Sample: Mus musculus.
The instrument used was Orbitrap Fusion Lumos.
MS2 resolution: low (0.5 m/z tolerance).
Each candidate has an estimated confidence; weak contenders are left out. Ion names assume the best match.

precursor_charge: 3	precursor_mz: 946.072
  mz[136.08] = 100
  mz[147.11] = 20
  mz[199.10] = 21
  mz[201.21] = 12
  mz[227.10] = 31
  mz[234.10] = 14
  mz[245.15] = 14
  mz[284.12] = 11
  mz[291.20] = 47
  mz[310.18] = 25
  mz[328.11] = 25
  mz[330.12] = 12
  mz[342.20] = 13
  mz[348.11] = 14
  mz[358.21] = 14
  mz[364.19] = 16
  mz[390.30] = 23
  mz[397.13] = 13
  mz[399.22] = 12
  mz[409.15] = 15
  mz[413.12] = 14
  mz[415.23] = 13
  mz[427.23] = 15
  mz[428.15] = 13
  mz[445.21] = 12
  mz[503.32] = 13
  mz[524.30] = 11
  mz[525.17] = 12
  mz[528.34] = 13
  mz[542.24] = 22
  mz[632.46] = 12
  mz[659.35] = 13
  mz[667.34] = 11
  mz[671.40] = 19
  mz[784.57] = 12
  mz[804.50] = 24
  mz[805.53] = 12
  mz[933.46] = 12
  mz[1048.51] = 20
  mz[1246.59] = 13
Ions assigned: no ion series assigned
Peptide call: unidentified
Precursor neutral mass: 2835.194 Da